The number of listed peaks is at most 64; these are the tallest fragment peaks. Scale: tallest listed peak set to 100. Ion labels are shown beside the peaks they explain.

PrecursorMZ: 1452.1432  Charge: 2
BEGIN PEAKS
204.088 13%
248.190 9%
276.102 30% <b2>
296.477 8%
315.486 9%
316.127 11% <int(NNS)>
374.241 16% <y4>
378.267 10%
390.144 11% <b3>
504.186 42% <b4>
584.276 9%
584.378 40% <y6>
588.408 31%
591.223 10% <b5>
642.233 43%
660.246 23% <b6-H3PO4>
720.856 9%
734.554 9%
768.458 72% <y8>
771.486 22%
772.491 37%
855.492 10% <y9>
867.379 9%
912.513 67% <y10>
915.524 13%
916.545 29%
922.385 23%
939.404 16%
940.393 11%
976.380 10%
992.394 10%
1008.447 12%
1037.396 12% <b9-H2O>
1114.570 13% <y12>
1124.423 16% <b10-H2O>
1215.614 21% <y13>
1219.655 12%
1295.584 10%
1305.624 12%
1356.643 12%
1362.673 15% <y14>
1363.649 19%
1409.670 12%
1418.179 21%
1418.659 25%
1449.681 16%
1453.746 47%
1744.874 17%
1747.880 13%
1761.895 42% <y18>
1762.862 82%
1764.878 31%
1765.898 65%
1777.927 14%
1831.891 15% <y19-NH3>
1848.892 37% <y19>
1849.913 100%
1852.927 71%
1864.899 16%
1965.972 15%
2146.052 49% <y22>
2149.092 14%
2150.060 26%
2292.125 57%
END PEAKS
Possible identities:
1) M[+15.9949]QNNSS[+79.9663]PSISPNTSFTSDGSPSPLGGIK (confidence 0.95)
Monoisotopic mass: 2902.2692 Da
Error: +0.9 ppm
Share of listed intensity explained: 34%
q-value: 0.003
Protein: 5'-3' exoribonuclease 2 (XRN2, Q9H0D6)
Taxon: Homo sapiens

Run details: Organism: Homo sapiens. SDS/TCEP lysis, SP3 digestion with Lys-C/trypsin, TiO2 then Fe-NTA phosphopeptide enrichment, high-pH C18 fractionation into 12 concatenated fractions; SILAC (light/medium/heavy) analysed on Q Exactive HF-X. The digesting enzyme was trypsin. Recorded on Q Exactive HF-X. These are deconvoluted peaks, so an ion of higher charge, the precursor included, can appear at its 1+ m/z.